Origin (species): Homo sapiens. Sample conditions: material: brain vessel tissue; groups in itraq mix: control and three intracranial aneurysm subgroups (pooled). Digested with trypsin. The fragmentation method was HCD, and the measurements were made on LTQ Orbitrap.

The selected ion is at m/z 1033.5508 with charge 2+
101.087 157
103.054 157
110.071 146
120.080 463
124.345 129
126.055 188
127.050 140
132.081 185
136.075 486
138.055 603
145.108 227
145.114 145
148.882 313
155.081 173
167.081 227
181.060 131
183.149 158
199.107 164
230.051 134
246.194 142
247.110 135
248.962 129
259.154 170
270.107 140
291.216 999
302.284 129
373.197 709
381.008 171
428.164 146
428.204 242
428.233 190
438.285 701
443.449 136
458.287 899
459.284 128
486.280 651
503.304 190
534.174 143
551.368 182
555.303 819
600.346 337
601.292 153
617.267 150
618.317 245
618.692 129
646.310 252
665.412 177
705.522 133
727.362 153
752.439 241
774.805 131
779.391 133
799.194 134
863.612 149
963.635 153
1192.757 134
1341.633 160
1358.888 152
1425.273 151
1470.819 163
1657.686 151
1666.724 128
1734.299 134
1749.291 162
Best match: [iTRAQ4plex]-NNLC[Carbamidomethyl]PSGSNIISNLFK[iTRAQ4plex] (0.99)
Modified residues: an iTRAQ 4-plex tag on the N-terminus, carbamidomethylation on C4 and an iTRAQ 4-plex tag on K16; Chemical formula: C84[13C]6H148N24[15N]2O27S; Monoisotopic mass: 2065.0870 Da; Intensity explained: 38%; Source protein: CD81 antigen (CD81, P60033); Residues: 172-187; Protein's organism: Homo sapiens; Precursor neutral mass: 2065.087 Da; Residues the ladder does not order: P5-I11
Ions assigned:
120.080  immonium F
145.108  tag ion
259.154  b1
291.216  y1
373.197  b2
438.285  y2
458.287  a3
486.280  b3
551.368  y3
618.317  a4
646.310  b4
665.412  y4
752.439  y5